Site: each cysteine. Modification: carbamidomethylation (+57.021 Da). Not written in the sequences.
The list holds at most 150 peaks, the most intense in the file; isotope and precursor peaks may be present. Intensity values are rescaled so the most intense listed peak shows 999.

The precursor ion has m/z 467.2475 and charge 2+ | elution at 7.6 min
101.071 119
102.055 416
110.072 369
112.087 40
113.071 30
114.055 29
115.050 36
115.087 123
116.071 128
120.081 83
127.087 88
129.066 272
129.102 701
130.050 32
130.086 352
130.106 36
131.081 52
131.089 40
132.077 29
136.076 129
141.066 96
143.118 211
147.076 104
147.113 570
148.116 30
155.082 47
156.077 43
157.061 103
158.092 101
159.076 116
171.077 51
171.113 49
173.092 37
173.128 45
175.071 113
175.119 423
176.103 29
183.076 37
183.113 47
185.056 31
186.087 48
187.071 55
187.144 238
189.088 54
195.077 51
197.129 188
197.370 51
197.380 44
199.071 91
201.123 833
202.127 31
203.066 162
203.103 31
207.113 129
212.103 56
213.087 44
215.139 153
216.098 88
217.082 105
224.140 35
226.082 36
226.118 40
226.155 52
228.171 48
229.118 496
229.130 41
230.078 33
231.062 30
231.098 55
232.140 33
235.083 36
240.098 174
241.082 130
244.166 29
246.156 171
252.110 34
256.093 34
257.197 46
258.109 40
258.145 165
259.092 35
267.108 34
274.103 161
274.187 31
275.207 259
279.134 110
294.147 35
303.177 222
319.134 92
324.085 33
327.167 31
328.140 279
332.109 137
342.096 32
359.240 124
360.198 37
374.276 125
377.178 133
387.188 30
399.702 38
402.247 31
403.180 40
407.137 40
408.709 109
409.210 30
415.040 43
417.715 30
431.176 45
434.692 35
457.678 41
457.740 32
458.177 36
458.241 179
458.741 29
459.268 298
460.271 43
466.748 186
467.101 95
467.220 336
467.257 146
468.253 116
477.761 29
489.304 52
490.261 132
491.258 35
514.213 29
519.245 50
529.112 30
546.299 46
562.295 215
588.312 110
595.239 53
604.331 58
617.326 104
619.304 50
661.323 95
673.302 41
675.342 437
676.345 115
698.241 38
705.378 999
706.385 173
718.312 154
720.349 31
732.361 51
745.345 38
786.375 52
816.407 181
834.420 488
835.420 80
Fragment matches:
- 147.113: y1
- 275.207: y2
- 374.276: y3
- 489.304: y4
- 604.331: y5
- 705.378: y6
- 834.420: y7
- 417.715: y7++
- 229.118: b2
- 129.102: y1-H2O
- 130.086: y1-NH3
- 257.197: y2-H2O
- 816.407: y7-H2O
- 408.709: y7-H2O++
- 201.123: a2
- 458.241: precursor-H2O++
- 332.109: int(TDD)
- 431.176: int(TDDV)
- 102.055: Imm-E
- 130.106: y1-H2O isotope
- 131.089: y1-NH3 isotope
- 148.116: y1 isotope
- 202.127: a2 isotope
- 409.210: y7-H2O++ isotope
- 458.741: precursor-H2O++ isotope
- 706.385: y6 isotope
- 835.420: y7 isotope
Peptide: VETDDVKK 99%
Elemental formula: C39H68N10O16
Share of listed intensity explained: 37%
Backbone bonds with an ion: 7 of 7
From protein: CD2-associated protein (CD2AP, Q9Y5K6)
Protein positions: 573-580
Measured neutral mass: 932.480 Da
Residues the ladder does not order: none

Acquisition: Sample origin: Homo sapiens. The sample: material: saliva; clinical group: healthy; fraction: 7. The digesting enzyme was trypsin. The peptide ions were fragmented by HCD.